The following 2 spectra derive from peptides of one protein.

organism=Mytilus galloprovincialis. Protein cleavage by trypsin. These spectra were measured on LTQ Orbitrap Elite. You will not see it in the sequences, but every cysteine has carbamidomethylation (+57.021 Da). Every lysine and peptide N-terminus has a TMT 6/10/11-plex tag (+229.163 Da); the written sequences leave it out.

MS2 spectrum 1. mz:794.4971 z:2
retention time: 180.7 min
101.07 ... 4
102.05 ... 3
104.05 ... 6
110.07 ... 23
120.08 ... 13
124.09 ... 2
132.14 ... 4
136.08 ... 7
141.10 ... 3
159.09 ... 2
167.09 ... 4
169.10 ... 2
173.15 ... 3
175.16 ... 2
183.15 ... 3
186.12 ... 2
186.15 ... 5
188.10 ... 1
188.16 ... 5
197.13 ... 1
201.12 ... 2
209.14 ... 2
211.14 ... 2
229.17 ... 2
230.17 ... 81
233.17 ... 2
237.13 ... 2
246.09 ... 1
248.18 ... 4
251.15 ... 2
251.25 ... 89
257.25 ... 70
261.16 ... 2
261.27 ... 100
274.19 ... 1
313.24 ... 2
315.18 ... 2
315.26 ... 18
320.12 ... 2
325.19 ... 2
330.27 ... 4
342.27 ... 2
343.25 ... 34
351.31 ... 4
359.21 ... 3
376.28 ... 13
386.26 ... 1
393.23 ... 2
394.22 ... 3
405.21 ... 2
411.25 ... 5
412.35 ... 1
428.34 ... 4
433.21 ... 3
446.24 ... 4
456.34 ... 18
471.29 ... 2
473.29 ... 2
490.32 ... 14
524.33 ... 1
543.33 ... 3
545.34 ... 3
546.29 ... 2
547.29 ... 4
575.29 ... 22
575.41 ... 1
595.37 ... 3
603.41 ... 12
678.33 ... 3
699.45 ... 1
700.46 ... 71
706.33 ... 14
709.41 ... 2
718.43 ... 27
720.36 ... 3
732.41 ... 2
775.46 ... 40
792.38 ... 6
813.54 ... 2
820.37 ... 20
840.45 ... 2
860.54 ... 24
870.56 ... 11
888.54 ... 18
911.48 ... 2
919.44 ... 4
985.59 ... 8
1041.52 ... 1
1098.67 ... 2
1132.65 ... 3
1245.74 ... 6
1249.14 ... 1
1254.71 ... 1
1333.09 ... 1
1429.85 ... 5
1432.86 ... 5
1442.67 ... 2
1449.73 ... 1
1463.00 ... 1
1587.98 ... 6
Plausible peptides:
  LLFDGIPLNK (confidence 0.99)
Ion assignments: {"230.17": "whole tag", "700.46": "y(4)", "775.46": "b(5)", "343.25": "b(1)", "718.43": "b(4)", "860.54": "a(6)", "888.54": "b(6)", "456.34": "b(2)", "315.26": "a(1)", "490.32": "y(2)", "120.08": "immonium F", "376.28": "y(1)", "603.41": "b(3)", "870.56": "y(6)", "985.59": "b(7)", "1587.98": "p", "1245.74": "y(9)", "428.34": "a(2)", "1132.65": "y(8)", "433.21": "int. LFDG", "325.19": "int. PLN", "320.12": "int. FDG", "813.54": "y(5)", "473.29": "y(2)-17", "1098.67": "b(8)", "575.41": "a(3)"}

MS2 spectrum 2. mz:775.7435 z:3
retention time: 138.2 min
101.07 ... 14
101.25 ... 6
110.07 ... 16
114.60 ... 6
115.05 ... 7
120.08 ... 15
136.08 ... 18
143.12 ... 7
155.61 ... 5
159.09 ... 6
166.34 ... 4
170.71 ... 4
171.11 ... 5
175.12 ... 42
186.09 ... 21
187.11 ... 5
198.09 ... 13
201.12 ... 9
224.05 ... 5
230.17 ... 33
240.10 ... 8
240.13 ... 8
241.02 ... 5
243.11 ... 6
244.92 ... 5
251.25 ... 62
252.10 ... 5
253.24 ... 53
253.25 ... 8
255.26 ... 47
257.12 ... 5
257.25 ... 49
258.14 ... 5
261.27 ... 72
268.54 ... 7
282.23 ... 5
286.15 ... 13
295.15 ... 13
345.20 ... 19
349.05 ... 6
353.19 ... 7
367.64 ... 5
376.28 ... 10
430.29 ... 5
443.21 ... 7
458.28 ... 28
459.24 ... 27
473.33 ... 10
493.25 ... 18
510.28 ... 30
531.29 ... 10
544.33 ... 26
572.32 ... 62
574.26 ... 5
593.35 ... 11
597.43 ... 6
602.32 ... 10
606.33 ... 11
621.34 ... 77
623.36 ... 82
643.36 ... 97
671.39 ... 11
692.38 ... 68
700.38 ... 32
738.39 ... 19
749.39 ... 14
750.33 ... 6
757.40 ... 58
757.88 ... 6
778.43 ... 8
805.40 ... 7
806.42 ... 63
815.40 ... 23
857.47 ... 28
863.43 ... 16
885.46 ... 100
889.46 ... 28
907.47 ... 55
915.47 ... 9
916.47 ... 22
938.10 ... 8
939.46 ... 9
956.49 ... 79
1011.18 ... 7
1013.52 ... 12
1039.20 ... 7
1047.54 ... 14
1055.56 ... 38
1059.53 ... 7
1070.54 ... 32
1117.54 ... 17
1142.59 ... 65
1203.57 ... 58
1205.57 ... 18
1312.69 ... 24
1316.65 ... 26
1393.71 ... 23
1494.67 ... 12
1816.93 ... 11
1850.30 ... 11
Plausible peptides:
  DNIAGGQQGLSVAFDLPTHR (confidence 0.99)
Ion assignments: {"885.46": "b(7)", "643.36": "b(4)", "623.36": "y(5)", "956.49": "y(8)", "1142.59": "y(10)", "572.32": "b(3)", "757.40": "b(6)", "175.12": "y(1)", "1055.56": "y(9)", "230.17": "whole tag", "700.38": "b(5)", "1070.54": "b(9)", "510.28": "y(4)", "857.47": "a(7)", "459.24": "b(2)", "544.33": "a(3)", "1312.69": "y(12)", "186.09": "int. GQ", "738.39": "y(6)", "345.20": "b(1)", "493.25": "y(4)-17", "110.07": "immonium H", "120.08": "immonium F", "101.07": "immonium Q", "295.15": "y(2)-17", "1013.52": "b(8)", "606.33": "y(5)-17", "939.46": "y(8)-17", "201.12": "int. LS", "240.13": "int. GLS-18", "143.12": "int. GL-28", "115.05": "int. GG", "243.11": "int. GGQ", "187.11": "int. SV", "171.11": "int. GL", "258.14": "int. GLS", "257.12": "int. QQ"}

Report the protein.
methylmalonyl-CoA mutase (MGAL_10B076692, A0A8B6HIH7).

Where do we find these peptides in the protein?
DNIAGGQQGLSVAFDLPTHR (120-139), LLFDGIPLNK (167-176).

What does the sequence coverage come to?
4% (30 of 746 residues).